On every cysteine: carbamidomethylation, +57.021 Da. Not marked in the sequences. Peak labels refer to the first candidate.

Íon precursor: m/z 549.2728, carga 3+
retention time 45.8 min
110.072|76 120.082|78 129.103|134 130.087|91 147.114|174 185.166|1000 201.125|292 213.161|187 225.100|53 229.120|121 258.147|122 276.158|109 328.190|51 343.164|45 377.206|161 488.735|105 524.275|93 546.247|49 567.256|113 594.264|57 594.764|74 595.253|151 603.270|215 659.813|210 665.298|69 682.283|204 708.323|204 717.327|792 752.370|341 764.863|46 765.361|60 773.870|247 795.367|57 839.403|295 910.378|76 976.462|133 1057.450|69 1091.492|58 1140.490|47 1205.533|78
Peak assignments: 147.11 y_1 +K | 276.16 y_2 +E | 377.21 y_3 +T | 524.28 y_4 +F | 752.37 y_6 +PM | 839.40 y_7 +S | 976.46 y_8 +H | 488.74 y_8^2 | 1091.49 y_9 +D | 546.25 y_9^2 | 1205.53 y_10 +N | 603.27 y_10^2 | 659.81 y_11^2 +I | 717.33 y_12^2 +D | 773.87 y_13^2 +I | 213.16 b_2 +VI | 328.19 b_3 +D | 129.10 y_1-H2O | 130.09 y_1-NH3 | 258.15 y_2-H2O | 594.26 y_10-H2O^2 | 708.32 y_12-H2O^2 | 764.86 y_13-H2O^2 | 765.36 y_13-NH3^2 | 185.17 a_2 | 201.13 ID-CO internal | 225.10 HS internal | 229.12 ID internal | 343.16 DIN internal | 110.07 immonium H | 120.08 immonium F | 594.76 y_10-H2O^2 M+1
Possible identities:
1) VIDINDHSPMFTEK - 99%
Modifications: none; Mass error: +9.0 ppm; Share of listed intensity explained: 88%; Bond coverage: 12 of 13; Source protein: Protocadherin beta-16 (PCDHB16, Q9NRJ7); Precursor neutral mass: 1644.797 Da

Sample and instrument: Organism: Homo sapiens. Proteins were digested with trypsin. The spectra were recorded with HCD fragmentation.